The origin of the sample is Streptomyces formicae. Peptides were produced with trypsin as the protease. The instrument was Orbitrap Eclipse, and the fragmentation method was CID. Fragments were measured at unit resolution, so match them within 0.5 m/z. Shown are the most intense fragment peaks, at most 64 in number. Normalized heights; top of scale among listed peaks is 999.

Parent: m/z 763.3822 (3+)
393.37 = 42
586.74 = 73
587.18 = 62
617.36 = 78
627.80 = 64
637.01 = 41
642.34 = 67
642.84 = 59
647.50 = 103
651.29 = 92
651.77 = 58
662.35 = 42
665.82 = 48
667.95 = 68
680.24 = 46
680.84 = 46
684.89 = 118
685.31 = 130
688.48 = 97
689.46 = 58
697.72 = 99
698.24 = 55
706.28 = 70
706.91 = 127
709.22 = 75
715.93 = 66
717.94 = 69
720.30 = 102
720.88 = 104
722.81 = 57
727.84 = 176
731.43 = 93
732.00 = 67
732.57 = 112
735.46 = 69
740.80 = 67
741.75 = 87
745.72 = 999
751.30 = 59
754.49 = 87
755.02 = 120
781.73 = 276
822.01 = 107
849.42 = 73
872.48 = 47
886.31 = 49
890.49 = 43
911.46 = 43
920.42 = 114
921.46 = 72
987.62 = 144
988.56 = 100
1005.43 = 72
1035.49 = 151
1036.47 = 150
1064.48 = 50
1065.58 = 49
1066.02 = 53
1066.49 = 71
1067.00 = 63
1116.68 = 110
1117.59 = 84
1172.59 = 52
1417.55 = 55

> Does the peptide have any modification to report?
Yes, the peptide has a TMTpro tag on the N-terminus.

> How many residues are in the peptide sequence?
Length: 18 residues.

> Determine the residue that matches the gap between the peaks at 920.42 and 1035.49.
The gap amounts to 115.07; the matching residue is aspartate (D) at residue mass 115.03.

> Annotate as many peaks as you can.
586.74 y10++, 617.36 b3, 642.34 y11-H2O++, 647.50 y5, 651.29 y11++, 685.31 b10++, 688.48 b4, 720.88 b11++, 731.43 a5, 755.02 b12-H2O++, 849.42 y7, 872.48 b6, 920.42 y8, 921.46 y8 13C, 987.62 b7, 988.56 b7 13C, 1035.49 y9, 1116.68 b8, 1117.59 b8 13C, 1172.59 y10

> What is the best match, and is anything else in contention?
[+304.2071]-IAQAAIDEHDASDEELTR 99%

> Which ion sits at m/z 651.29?
The ion y11++ gives the peak at m/z 651.29; it corresponds to the last 11 residues (EHDASDEELTR), charge 2+.